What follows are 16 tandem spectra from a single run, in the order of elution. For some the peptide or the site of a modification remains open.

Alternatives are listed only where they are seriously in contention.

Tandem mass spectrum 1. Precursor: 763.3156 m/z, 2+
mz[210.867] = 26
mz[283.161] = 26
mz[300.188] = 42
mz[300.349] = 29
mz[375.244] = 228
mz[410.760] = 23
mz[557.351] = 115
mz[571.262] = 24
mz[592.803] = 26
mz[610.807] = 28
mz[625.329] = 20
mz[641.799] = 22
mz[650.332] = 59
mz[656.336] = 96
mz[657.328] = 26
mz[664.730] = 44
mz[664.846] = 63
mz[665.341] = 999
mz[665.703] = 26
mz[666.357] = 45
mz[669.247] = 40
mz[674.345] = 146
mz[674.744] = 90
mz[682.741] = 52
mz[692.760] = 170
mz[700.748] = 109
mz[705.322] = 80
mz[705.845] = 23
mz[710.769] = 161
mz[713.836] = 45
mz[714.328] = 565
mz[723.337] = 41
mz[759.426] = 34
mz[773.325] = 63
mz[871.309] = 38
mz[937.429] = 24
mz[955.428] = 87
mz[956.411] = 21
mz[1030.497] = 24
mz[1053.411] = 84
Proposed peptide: HR(+6.02)S(+79.97)SDSDLS(+79.97)PPR(+6.02)
How sure: 40%
Could also be: HR(+6.02)SS(+79.97)DSDLS(+79.97)PPR(+6.02) - 40%
Measured neutral mass: 1524.617 Da
Assignments, taking the likeliest candidate: b2-NH3 283.161, b2 300.188, y3 375.244, y5-H3PO4 557.351, b5-H3PO4 571.262, b11-NH3²⁺ 664.730, b5 669.247, precursor-H3PO4²⁺ 714.328, b7-H3PO4 773.325, b7 871.309, b9-H3PO4 1053.411

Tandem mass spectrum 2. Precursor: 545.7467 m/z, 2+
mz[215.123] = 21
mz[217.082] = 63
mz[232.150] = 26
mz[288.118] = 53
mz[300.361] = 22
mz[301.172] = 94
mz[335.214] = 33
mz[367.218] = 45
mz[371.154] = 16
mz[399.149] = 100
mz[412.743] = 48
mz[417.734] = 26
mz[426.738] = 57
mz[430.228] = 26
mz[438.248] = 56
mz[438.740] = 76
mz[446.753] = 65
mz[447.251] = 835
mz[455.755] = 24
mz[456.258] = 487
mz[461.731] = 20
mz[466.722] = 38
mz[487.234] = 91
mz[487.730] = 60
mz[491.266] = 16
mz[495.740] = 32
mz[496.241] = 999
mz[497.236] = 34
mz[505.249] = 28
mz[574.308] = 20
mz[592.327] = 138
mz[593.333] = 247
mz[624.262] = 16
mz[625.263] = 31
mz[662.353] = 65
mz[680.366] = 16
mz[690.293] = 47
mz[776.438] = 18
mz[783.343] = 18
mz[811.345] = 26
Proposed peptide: TDALTSS(+79.97)PGR(+6.02)
How sure: 35%
Could also be: TDALTS(+79.97)SPGR(+6.02) - 25%; TDALT(+79.97)SSPGR(+6.02) - 10%
Measured neutral mass: 1089.479 Da
Assignments, taking the likeliest candidate: b2 217.082, b3 288.118, y3 335.214, y5-H3PO4 491.266, y6 690.293, y8-H3PO4 776.438

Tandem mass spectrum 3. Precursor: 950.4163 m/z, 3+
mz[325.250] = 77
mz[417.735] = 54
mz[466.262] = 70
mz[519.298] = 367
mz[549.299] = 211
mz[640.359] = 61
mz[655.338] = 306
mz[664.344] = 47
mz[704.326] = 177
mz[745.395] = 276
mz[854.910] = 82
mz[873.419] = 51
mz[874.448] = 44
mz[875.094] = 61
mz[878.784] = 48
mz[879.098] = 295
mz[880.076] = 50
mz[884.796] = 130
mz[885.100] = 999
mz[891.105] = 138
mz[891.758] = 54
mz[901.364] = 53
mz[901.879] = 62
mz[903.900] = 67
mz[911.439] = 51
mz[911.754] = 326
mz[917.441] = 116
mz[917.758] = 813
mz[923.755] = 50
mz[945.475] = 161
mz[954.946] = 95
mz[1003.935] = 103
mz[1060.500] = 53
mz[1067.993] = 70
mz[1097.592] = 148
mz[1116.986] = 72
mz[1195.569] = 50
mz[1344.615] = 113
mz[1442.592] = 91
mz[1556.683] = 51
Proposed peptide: R(+6.02)R(+6.02)EEGPPPPS(+79.97)PDGASS(+79.97)DAEPEPPSGR(+6.02)
How sure: 55%
Could also be: R(+6.02)R(+6.02)EEGPPPPS(+79.97)PDGAS(+79.97)SDAEPEPPSGR(+6.02) - 35%
Measured neutral mass: 2848.227 Da
Assignments, taking the likeliest candidate: b2 325.250, b7²⁺ 417.735, b8²⁺ 466.262, y5 519.298, b10-H3PO4²⁺ 549.299, b5 640.359, b12-H3PO4²⁺ 655.338, b12²⁺ 704.326, y7 745.395, b17-H3PO4²⁺ 903.900, precursor-H3PO4³⁺ 917.758, y9 945.475, b19-H3PO4²⁺ 1003.935, y10 1060.500, b10-H3PO4 1097.592, b21-H3PO4²⁺ 1116.986, b10 1195.569, y14-H3PO4 1344.615, y14 1442.592, y16-H3PO4 1556.683

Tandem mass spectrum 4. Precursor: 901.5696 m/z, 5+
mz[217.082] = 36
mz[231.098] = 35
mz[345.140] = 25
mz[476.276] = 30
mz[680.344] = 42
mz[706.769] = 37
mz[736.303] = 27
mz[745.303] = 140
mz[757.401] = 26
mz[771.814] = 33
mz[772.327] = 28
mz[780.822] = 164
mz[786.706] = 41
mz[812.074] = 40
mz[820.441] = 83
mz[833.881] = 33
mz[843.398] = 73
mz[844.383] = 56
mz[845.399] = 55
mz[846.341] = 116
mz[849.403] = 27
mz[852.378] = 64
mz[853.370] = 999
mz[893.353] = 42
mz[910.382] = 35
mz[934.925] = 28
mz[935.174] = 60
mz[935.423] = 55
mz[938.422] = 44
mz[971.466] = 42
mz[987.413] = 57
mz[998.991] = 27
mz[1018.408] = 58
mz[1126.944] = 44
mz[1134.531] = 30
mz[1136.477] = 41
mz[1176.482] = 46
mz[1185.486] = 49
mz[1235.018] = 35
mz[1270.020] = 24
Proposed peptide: DK(+4.03)EETELDS(+79.97)EEEQPSHDTSVVSEQMAGSEDDHEEDSHTK(+4.03)
How sure: 15%
Could also be: DK(+4.03)EETELDSEEEQPS(+79.97)HDTSVVSEQMAGSEDDHEEDSHTK(+4.03) - 15%; DK(+4.03)EETELDSEEEQPSHDTS(+79.97)VVSEQMAGSEDDHEEDSHTK(+4.03) - 10%; DK(+4.03)EETELDSEEEQPSHDT(+79.97)SVVSEQMAGSEDDHEEDSHTK(+4.03) - 10%
Measured neutral mass: 4502.812 Da
Assignments, taking the likeliest candidate: internal-SEQ 345.140, y4 476.276, y13-H2O²⁺ 736.303, y13²⁺ 745.303, y14-H2O²⁺ 771.814, y14²⁺ 780.822, y15²⁺ 846.341, y18²⁺ 1018.408, b19-H2O²⁺ 1126.944, b20-H2O²⁺ 1176.482, b20²⁺ 1185.486, b21²⁺ 1235.018, b22-NH3²⁺ 1270.020

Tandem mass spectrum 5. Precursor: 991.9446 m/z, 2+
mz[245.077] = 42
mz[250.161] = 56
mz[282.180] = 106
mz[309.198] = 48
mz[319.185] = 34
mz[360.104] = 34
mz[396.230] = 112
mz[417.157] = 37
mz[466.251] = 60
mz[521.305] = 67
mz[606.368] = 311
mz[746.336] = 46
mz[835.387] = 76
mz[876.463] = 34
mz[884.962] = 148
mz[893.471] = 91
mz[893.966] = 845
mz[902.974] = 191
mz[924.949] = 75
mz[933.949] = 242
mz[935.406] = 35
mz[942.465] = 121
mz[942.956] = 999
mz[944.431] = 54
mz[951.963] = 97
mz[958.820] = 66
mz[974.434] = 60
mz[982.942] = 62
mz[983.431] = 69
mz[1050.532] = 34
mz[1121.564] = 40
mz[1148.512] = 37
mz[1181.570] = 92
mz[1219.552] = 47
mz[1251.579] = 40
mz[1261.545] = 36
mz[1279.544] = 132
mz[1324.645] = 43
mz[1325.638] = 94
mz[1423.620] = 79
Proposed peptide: SR(+6.02)S(+79.97)FSLASSSNS(+79.97)PISQR(+6.02)
How sure: 80%
Could also be: SR(+6.02)S(+79.97)FSLASSS(+79.97)NSPISQR(+6.02) - 5%; S(+79.97)R(+6.02)SFSLASSSNS(+79.97)PISQR(+6.02) - 5%
Measured neutral mass: 1981.875 Da
Assignments, taking the likeliest candidate: b2 250.161, y2 309.198, b3-H3PO4 319.185, y3 396.230, b3 417.157, b4-H3PO4 466.251, y5 606.368, b6-H2O 746.336, b7 835.387, y8-H3PO4 876.463, precursor-H3PO4²⁺ 942.956, y8 974.434, precursor-H2O²⁺ 982.942, precursor-NH3²⁺ 983.431, y10-H3PO4 1050.532, y11-H3PO4 1121.564, y10 1148.512, y11 1219.552, b12-H3PO4 1279.544

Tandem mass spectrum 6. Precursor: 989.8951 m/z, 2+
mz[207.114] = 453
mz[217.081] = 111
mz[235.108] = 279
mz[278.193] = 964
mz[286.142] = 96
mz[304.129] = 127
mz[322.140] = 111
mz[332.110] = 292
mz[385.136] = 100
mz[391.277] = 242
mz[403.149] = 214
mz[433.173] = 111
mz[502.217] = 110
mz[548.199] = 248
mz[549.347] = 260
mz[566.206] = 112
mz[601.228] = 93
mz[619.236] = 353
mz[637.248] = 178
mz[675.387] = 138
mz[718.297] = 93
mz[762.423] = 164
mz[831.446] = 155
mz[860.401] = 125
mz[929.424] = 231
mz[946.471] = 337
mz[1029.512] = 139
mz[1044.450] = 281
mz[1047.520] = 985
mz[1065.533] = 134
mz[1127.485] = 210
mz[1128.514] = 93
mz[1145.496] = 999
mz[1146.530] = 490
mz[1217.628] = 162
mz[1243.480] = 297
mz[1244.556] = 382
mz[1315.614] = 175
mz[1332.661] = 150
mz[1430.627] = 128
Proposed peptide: SFSEDAVTDS(+79.97)SGS(+79.97)GTLPR(+6.02)
How sure: 90%
Could also be: SFSEDAVTDS(+79.97)S(+79.97)GSGTLPR(+6.02) - 5%
Mods: phosphorylation on S10, phosphorylation on S13 and a heavy SILAC label on R18
Calculated monoisotopic mass: 1977.7701 Da
Share of listed intensity explained: 67%
Measured neutral mass: 1977.776 Da
Assignments, taking the likeliest candidate: a2 207.114, internal-SE 217.081, b2 235.108, y2 278.193, internal-DAV 286.142, b3-H2O 304.129, b3 322.140, internal-SED 332.110, y3 391.277, internal-SEDA 403.149, b4-H2O 433.173, b5-H2O 548.199, y5 549.347, b5 566.206, b6-H2O 619.236, b6 637.248, y7-H3PO4 675.387, y8-H3PO4 762.423, y8 860.401, y9-H3PO4 929.424, y10-H3PO4 1044.450, y11-H3PO4 1145.496, y11 1243.480, y12-H3PO4 1244.556, y14-H3PO4 1430.627

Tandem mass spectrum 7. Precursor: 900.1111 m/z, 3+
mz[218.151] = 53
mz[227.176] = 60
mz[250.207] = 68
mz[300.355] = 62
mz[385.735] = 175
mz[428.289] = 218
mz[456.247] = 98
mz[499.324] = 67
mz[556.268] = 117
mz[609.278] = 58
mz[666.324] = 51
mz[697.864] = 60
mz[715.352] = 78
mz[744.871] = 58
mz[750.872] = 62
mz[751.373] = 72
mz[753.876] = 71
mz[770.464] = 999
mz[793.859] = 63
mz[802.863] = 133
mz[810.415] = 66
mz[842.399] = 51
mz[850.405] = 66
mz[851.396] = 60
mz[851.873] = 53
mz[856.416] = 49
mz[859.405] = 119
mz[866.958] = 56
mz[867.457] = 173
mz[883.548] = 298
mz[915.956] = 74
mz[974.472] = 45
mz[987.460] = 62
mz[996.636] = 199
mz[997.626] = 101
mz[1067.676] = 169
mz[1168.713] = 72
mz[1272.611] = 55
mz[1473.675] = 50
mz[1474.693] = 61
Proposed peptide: APS(+79.97)R(+6.02)K(+4.03)DSLES(+79.97)DSSTAIIPHELIR(+6.02)
How sure: 10%
Could also be: APSR(+6.02)K(+4.03)DS(+79.97)LES(+79.97)DSSTAIIPHELIR(+6.02) - 10%; APS(+79.97)R(+6.02)K(+4.03)DSLESDS(+79.97)STAIIPHELIR(+6.02) - 5%; APS(+79.97)R(+6.02)K(+4.03)DS(+79.97)LESDSSTAIIPHELIR(+6.02) - 5%
Measured neutral mass: 2697.311 Da
Assignments, taking the likeliest candidate: internal-II 227.176, y6²⁺ 385.735, y6 770.464, b15-H3PO4²⁺ 802.863, b16-H3PO4²⁺ 859.405, precursor-H3PO4³⁺ 867.457, y7 883.548, b17-H3PO4²⁺ 915.956, y8 996.636, y9 1067.676, y10 1168.713

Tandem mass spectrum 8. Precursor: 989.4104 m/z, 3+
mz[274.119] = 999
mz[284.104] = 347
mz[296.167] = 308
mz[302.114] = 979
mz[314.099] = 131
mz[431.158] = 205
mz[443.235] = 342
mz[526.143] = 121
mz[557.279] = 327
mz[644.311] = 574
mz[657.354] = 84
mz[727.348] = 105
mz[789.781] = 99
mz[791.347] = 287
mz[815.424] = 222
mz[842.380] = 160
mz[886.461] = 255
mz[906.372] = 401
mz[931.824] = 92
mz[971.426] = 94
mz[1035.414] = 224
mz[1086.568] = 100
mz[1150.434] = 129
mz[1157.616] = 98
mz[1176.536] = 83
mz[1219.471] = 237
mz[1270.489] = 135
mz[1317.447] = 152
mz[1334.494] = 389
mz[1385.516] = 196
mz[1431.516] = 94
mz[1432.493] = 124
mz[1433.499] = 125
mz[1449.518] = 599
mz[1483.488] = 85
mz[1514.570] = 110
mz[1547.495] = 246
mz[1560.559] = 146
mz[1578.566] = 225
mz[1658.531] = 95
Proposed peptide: DSQDAS(+79.97)AEQSDHDDEVASLASASGGFGTK(+4.03)
How sure: 40%
Could also be: DSQDASAEQS(+79.97)DHDDEVASLASASGGFGTK(+4.03) - 20%
Measured neutral mass: 2965.209 Da
Assignments, taking the likeliest candidate: b3-NH3 314.099, y7 657.354, y9 815.424, y10 886.461, b17-H2O²⁺ 931.824, y13 1157.616, y24-H3PO4²⁺ 1176.536

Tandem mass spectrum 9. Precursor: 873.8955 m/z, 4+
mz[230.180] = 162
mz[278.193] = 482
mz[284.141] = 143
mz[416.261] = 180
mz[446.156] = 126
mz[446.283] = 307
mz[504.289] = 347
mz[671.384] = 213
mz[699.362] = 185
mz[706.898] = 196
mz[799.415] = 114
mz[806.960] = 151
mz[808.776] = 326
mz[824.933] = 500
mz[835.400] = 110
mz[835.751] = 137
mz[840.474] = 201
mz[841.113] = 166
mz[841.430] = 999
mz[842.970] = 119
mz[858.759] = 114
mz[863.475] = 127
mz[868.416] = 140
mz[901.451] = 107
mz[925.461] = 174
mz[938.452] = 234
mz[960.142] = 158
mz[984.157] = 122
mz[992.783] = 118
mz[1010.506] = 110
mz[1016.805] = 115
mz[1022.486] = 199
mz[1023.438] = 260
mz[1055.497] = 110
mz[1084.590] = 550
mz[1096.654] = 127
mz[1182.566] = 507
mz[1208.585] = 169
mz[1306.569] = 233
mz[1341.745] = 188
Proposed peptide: DSQDAS(+79.97)AEQSDHDDEVASLASASGGFGTK(+4.03)VPAPR(+6.02)
How sure: 25%
Could also be: DSQDASAEQS(+79.97)DHDDEVASLASASGGFGTK(+4.03)VPAPR(+6.02) - 25%; DS(+79.97)QDASAEQSDHDDEVASLASASGGFGTK(+4.03)VPAPR(+6.02) - 5%
Measured neutral mass: 3491.553 Da
Assignments, taking the likeliest candidate: y2 278.193, b4 446.156, y4 446.283, y14²⁺ 671.384, y15²⁺ 706.898, y17²⁺ 806.960, y29³⁺ 992.783, y11 1096.654, y14 1341.745

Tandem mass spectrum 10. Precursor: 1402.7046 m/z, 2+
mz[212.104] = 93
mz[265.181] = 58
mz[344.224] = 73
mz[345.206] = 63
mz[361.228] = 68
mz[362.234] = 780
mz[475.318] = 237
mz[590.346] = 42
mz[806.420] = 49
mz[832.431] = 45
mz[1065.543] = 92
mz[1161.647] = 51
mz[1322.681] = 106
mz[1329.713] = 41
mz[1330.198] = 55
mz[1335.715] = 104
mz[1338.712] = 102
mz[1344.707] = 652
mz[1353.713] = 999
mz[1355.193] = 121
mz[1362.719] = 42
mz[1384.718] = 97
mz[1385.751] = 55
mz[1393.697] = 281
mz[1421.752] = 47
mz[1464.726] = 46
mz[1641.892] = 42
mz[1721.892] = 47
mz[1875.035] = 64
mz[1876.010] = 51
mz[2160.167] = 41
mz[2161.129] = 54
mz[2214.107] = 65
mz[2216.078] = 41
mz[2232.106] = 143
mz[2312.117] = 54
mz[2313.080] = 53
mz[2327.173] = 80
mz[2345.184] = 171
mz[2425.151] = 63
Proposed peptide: EVSS(+79.97)R(+6.02)PSTPGLSVVSGISATSEDIPNK(+4.03)
How sure: 30%
Could also be: EVS(+79.97)SR(+6.02)PSTPGLSVVSGISATSEDIPNK(+4.03) - 20%; EVSSR(+6.02)PST(+79.97)PGLSVVSGISATSEDIPNK(+4.03) - 20%; EVSSR(+6.02)PS(+79.97)TPGLSVVSGISATSEDIPNK(+4.03) - 10%
Measured neutral mass: 2803.395 Da
Assignments, taking the likeliest candidate: internal-PN 212.104, y2 265.181, y3-H2O 344.224, y3-NH3 345.206, y3 362.234, y4 475.318, y5 590.346, y7 806.420, b8-H3PO4 832.431, y10 1065.543, y23²⁺ 1161.647, y13 1322.681, precursor-H3PO4²⁺ 1353.713, precursor-H2O²⁺ 1393.697, y14 1421.752, b14-H2O 1464.726, b17-H3PO4 1641.892, b17-H2O 1721.892, y19 1875.035, y22 2160.167, b23-H3PO4 2232.106, b23-H2O 2312.117, b23-NH3 2313.080, b24-H3PO4 2345.184, b24-H2O 2425.151

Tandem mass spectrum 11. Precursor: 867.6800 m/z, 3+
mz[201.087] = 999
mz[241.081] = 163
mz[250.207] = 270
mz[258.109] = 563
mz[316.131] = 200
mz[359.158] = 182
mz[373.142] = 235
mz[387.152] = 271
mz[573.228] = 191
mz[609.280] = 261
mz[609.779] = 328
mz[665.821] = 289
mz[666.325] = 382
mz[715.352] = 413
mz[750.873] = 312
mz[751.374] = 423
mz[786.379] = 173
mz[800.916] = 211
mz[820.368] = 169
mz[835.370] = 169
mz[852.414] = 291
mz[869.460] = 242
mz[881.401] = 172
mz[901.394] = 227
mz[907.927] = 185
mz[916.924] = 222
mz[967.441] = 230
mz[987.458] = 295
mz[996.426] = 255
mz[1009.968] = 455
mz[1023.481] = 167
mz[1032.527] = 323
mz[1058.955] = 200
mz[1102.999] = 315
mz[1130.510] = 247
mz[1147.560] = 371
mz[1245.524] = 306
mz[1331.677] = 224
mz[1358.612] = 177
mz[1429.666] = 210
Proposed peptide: AEGEWEDQEALDYFS(+79.97)DK(+4.03)ES(+79.97)GK(+4.03)
How sure: 98%
Could also be: nothing close
Mods: phosphorylation on S15, a SILAC label on K17, phosphorylation on S19 and a SILAC label on K21
Calculated monoisotopic mass: 2600.0121 Da
Share of listed intensity explained: 35%
Measured neutral mass: 2600.018 Da
Assignments: b2 201.087, b3 258.109, a4 359.158, b4 387.152, b5 573.228, y7-H3PO4 820.368, y15-H3PO4²⁺ 901.394, y8-H3PO4 967.441, y17-H3PO4²⁺ 1058.955, y9-H3PO4 1130.510, y10-H3PO4 1245.524, y11-H3PO4 1358.612, y12-H3PO4 1429.666

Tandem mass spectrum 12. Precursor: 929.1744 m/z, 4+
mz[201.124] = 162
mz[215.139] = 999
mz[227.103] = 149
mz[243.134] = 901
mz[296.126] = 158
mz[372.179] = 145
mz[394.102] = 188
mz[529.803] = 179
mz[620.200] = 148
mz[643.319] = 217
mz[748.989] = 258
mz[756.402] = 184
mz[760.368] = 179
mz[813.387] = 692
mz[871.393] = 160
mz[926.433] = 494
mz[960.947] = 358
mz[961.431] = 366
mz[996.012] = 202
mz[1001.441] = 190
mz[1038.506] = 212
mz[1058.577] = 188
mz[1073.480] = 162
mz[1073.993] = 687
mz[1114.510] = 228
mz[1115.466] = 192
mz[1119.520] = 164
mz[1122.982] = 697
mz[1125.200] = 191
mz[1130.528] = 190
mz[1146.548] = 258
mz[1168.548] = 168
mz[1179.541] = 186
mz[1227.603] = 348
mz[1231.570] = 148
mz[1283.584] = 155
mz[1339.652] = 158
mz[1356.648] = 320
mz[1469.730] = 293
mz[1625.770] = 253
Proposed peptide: IEEDNLTYQHLLPES(+79.97)PEPSASHALSDYETSEK(+4.03)
How sure: 90%
Could also be: nothing close
Mods: phosphorylation on S15 and a SILAC label on K32
Calculated monoisotopic mass: 3712.6607 Da
Share of listed intensity explained: 64%
Measured neutral mass: 3712.668 Da
Assignments: internal-LS 201.124, a2 215.139, internal-PE 227.103, b2 243.134, b3 372.179, internal-PES(+79.97) 394.102, internal-PES(+79.97)PE 620.200, y20³⁺ 748.989, y6 760.368, y15²⁺ 813.387, y17²⁺ 926.433, y18-H3PO4²⁺ 960.947, y20-H3PO4²⁺ 1073.993, y20²⁺ 1122.982, y21-H3PO4²⁺ 1130.528, y10 1146.548, b11 1356.648, b12 1469.730, y15 1625.770

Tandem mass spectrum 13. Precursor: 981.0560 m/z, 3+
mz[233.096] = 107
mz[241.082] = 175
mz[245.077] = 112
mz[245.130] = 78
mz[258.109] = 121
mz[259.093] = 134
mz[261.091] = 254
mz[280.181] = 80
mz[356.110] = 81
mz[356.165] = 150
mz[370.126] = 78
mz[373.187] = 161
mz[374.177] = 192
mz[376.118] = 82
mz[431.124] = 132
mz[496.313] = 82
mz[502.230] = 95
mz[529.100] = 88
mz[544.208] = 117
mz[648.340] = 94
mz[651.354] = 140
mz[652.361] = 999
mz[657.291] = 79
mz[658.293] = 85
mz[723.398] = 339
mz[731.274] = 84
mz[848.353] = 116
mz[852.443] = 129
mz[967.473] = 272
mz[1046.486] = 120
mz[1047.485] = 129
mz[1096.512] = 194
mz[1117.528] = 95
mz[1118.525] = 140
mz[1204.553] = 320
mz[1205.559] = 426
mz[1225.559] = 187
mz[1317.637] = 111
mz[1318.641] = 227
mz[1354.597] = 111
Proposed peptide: EMLMEDVGS(+79.97)EEEQEEEDEAPFQEK(+4.03)
How sure: 90%
Could also be: nothing close
Mods: phosphorylation on S9 and a SILAC label on K24
Calculated monoisotopic mass: 2940.1392 Da
Share of listed intensity explained: 62%
Measured neutral mass: 2940.146 Da
Assignments: a2 233.096, internal-EE-H2O 241.082, internal-ED 245.077, internal-ML 245.130, internal-EQ 258.109, internal-EE 259.093, b2 261.091, y2 280.181, b3-H2O 356.165, internal-PFQ 373.187, b3 374.177, internal-MED 376.118, internal-PFQE 502.230, y5 652.361, y6 723.398, b6-H2O 731.274, b7 848.353, y7 852.443, y8 967.473, y9 1096.512, y10 1225.559, y11 1354.597

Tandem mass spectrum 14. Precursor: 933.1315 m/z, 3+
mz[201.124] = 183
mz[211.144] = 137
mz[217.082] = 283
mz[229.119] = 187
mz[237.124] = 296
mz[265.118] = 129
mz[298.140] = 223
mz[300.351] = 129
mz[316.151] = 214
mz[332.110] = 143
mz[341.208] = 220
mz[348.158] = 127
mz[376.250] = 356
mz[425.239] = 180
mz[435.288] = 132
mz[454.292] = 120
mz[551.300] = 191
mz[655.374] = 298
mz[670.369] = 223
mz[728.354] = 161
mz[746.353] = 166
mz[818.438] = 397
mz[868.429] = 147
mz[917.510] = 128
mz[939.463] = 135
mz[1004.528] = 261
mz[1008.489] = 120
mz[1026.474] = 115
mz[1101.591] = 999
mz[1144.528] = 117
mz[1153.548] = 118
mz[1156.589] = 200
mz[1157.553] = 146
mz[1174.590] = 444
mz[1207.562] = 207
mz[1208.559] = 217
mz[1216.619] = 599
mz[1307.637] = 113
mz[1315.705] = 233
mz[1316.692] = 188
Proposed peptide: IDSIPHLNNST(+79.97)PLVDPSVYGYGVQK(+4.03)
How sure: 45%
Could also be: IDSIPHLNNS(+79.97)TPLVDPSVYGYGVQK(+4.03) - 40%
Measured neutral mass: 2796.373 Da
Assignments, taking the likeliest candidate: a2 201.124, internal-IP 211.144, b2 229.119, b3-H2O 298.140, b3 316.151, internal-PLVD 425.239, y4 435.288, y10²⁺ 551.300, y6 655.374, y7 818.438, y8 917.510, b9 1004.528, y10 1101.591, b11-H3PO4 1174.590, y11 1216.619

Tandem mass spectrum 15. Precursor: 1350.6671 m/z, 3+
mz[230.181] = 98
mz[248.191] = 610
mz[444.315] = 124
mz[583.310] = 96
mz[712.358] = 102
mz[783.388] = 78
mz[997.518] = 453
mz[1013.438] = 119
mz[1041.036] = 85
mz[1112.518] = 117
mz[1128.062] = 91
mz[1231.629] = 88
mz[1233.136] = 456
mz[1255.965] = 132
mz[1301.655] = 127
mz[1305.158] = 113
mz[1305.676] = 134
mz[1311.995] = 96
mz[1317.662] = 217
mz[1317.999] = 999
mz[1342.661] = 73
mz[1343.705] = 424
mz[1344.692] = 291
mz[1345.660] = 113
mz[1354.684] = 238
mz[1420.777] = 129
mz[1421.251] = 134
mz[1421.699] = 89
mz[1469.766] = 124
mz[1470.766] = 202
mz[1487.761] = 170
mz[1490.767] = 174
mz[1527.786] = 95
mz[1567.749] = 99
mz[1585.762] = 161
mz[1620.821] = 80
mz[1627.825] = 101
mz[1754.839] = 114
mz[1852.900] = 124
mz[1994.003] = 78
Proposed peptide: S(+79.97)VVSDLEADDVK(+4.03)GSVPLSSSPPATHFPDETEITNPVPK(+4.03)
How sure: 50%
Could also be: SVVS(+79.97)DLEADDVK(+4.03)GSVPLSSSPPATHFPDETEITNPVPK(+4.03) - 40%
Measured neutral mass: 4048.979 Da
Assignments, taking the likeliest candidate: y2-H2O 230.181, y2 248.191, y4 444.315, b6-H3PO4 583.310, b7-H3PO4 712.358, b8-H3PO4 783.388, y18²⁺ 997.518, b10-H3PO4 1013.438, y19²⁺ 1041.036, b11-H3PO4 1112.518, y21²⁺ 1128.062, b25-H3PO4²⁺ 1231.629, y23²⁺ 1233.136, b13-H3PO4 1301.655, b26-H3PO4²⁺ 1305.158, y25-NH3²⁺ 1317.662, precursor-H3PO4³⁺ 1317.999, y12 1343.705, y26-H2O²⁺ 1345.660, y26²⁺ 1354.684, y27²⁺ 1420.777, b15-H3PO4 1487.761, y13 1490.767, y29²⁺ 1527.786, b15-H2O 1567.749, y31²⁺ 1620.821, y14 1627.825, b34-H3PO4²⁺ 1754.839, b36-H3PO4²⁺ 1852.900, y18 1994.003

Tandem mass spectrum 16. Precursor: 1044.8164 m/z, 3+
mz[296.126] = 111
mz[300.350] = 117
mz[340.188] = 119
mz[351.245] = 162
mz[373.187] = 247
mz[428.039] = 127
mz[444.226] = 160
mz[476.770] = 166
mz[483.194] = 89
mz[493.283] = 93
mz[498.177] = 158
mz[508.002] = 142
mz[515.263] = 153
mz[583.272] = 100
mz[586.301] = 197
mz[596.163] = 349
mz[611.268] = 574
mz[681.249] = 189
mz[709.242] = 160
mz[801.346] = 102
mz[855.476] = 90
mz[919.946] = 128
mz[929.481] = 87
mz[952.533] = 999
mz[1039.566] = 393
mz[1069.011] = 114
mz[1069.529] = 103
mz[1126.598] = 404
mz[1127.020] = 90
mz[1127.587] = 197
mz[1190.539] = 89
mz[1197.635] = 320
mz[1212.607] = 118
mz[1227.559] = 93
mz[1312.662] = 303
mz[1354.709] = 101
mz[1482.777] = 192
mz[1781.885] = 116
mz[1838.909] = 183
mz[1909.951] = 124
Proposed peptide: SDS(+79.97)PEIPFQAAAGPSDGLDASSPGNSFVGLR(+6.02)
How sure: 80%
Could also be: S(+79.97)DSPEIPFQAAAGPSDGLDASSPGNSFVGLR(+6.02) - 5%
Measured neutral mass: 3131.427 Da
Assignments, taking the likeliest candidate: internal-PEI 340.188, y3 351.245, internal-PFQ 373.187, internal-PFQA 444.226, y9²⁺ 476.770, internal-PFQAA 515.263, internal-PFQAAA 586.301, b5 596.163, b6-H3PO4 611.268, a6 681.249, b6 709.242, y8 855.476, y19²⁺ 919.946, y9 952.533, y10 1039.566, y11 1126.598, y12 1197.635, y25²⁺ 1212.607, y13 1312.662, y15 1482.777, y18 1781.885, y19 1838.909, y20 1909.951

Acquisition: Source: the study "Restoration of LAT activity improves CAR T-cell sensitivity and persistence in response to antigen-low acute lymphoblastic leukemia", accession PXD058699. Sample species: Homo sapiens. Experimental condition: strain: Jurkat (CD22BBz CAR clone) co-incubated with NALM6; material: cells; time: 15 min co-incubation; extract: phosphopeptides (TiO2 and Fe-NTA enrichment); fraction: high pH fraction 6. Proteolysis was carried out with trypsin. MS2 spectra: HCD, acquired on Q Exactive HF-X.